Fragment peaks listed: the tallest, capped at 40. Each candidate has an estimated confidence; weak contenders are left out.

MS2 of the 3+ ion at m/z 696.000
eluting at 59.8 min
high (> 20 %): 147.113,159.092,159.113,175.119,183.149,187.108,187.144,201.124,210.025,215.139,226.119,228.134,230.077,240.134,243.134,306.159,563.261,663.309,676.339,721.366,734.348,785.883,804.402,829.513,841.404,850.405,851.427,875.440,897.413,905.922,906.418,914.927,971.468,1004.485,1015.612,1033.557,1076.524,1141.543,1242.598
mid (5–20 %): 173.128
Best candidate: (carb)-TLEEEAKTHEAQIQEMR
Match probability: 0.99
Elemental formula: C85H140N26O33S
Theoretical neutral mass: 2084.9797 Da
Backbone bonds with an ion: 14 of 16
Protein's organism: Homo sapiens
Neutral mass: 2084.978 Da
Order taken from the database: A6-K7, Q14-E15
Fragment annotation: 175.119 y_1; 215.139 LE-CO internal; 240.134 b_2-H2O; 243.134 LE internal; 306.159 y_2; 563.261 y_4; 676.339 y_5; 721.366 y_12++; 785.883 y_13++; 804.402 y_6; 841.404 y_14-H2O++; 850.405 y_14++; 875.440 y_7; 905.922 y_15-H2O++; 906.418 y_15-NH3++; 914.927 y_15++; 971.468 y_16++; 1004.485 y_8; 1141.543 y_9; 1242.598 y_10

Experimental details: This sample is of Homo sapiens origin. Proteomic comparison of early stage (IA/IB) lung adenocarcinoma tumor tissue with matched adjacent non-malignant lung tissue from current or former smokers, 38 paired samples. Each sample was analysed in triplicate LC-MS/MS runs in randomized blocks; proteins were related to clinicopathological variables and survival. The sample: material: lung tissue; clinical group: lung adenocarcinoma tumor; method: nanoLC-MS/MS, Q Exactive Plus, data-dependent, label-free. The protease here was trypsin. How were the ions fragmented? By HCD.